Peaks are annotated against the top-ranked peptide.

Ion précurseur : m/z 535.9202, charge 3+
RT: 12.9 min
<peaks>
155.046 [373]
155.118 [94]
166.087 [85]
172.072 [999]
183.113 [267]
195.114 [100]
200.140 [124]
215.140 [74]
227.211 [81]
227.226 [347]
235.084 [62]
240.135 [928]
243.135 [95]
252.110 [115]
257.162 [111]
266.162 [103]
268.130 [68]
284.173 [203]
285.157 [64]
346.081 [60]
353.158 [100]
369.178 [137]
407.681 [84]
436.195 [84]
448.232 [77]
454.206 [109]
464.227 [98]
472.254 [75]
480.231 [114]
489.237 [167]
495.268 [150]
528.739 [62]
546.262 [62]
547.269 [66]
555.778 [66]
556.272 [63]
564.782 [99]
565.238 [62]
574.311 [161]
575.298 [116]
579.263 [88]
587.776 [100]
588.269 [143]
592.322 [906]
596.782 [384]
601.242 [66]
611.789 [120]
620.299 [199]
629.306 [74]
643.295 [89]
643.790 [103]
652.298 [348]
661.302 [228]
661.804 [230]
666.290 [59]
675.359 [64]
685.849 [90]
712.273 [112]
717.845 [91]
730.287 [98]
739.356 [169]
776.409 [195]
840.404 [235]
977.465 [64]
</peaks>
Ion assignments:
* 155.046 = b2-NH3
* 172.072 = b2
* 195.114 = internal PP
* 215.140 = internal IE-CO
* 243.135 = internal IE
* 252.110 = internal NH
* 257.162 = a3
* 266.162 = y2-H2O
* 268.130 = b3-NH3
* 284.173 = y2
* 285.157 = b3
* 353.158 = internal TNH
* 454.206 = internal TNHT
* 480.231 = y8-H2O++
* 489.237 = y8++
* 495.268 = y4
* 546.262 = y9++
* 564.782 = y10-CH4SO++
* 575.298 = y5-NH3
* 587.776 = y10-H2O++
* 588.269 = y10-NH3++
* 592.322 = y5
* 596.782 = y10++
* 629.306 = y11-CH4SO++
* 652.298 = y11-H2O++
* 661.302 = y11++
* 661.804 = y11++ M+1
* 675.359 = y6-CH4SO
* 685.849 = y12-CH4SO++
* 717.845 = y12++
* 739.356 = y6
* 776.409 = y7-CH4SO
* 840.404 = y7
* 977.465 = y8
Proposed peptide: GNIETNHTM(+15.99)PPNHK [0.99]
PTMs: oxidation on M9
Error: +1.4 ppm
Protein: Isocitrate dehydrogenase [NAD] subunit, mitochondrial (idh3g, F1QZA4)
Position in protein: 114-127
Protein's organism: Danio rerio
Stretches of unproven order: G1-N2, P11-N12, H13-K14

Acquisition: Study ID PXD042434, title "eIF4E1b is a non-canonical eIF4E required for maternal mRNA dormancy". Derived from Danio rerio. Cleaved with trypsin. Fragment ions were generated by HCD.